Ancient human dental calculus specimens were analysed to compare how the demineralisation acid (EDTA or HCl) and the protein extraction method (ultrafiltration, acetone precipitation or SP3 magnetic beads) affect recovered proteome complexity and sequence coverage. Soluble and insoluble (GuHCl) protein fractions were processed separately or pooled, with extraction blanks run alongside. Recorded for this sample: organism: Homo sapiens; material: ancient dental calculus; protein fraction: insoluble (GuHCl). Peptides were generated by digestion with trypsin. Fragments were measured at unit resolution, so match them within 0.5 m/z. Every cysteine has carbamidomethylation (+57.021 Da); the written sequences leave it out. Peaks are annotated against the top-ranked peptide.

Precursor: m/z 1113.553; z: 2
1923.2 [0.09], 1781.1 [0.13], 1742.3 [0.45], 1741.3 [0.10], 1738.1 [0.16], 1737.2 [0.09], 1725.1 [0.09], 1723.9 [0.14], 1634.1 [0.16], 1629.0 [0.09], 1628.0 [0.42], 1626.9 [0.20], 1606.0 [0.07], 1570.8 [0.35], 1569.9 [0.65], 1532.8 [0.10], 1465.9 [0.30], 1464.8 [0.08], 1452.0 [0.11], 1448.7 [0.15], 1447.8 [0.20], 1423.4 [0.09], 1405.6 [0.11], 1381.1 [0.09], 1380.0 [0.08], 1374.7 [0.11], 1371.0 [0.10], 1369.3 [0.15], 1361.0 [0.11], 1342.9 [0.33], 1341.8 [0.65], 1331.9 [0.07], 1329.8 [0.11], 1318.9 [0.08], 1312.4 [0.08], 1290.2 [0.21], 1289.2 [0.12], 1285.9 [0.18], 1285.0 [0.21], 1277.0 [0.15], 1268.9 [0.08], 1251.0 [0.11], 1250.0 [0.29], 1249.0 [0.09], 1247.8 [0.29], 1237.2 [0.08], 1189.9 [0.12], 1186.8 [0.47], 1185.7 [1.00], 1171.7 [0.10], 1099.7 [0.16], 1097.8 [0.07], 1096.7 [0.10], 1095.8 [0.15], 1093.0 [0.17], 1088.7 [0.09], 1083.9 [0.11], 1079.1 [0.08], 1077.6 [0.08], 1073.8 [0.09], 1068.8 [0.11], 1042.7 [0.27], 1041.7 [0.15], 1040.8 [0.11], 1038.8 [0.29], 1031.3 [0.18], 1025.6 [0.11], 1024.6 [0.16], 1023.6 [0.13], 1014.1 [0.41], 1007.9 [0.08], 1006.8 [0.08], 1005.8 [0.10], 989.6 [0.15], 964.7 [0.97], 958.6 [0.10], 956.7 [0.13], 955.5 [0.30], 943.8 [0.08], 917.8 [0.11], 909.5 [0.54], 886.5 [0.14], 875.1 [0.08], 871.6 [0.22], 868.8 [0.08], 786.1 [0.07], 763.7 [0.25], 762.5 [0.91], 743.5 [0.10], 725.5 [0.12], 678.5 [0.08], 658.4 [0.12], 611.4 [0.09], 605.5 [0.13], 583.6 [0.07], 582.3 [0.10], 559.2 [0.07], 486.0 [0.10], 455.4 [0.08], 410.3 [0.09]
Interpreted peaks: {"y8+": 762.5, "y9+": 909.5, "y11+": 1185.7, "y13+": 1341.8, "y15+": 1569.9, "y16+": 1626.9, "b10+": 1041.7, "b13+": 1464.8, "y17-NH3+": 1723.9, "b5-H2O+": 582.3, "b10-H2O+": 1023.6, "b10-NH3+": 1024.6, "b11-NH3+": 1171.7, "b13-NH3+": 1447.8, "b10-NH3+ 13C": 1025.6, "y11+ 13C": 1186.8, "y13+ 13C": 1342.9, "b13-NH3+ 13C": 1448.7, "y15+ 13C": 1570.8}
Candidate: TVVWNGPMGVFEFPAFAAGTK - high
Mods: none | Chemical formula: C106H152N24O27S | Theoretical neutral mass: 2225.0979 Da | Intensity explained: 35% | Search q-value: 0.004 | Precursor neutral mass: 2225.091 Da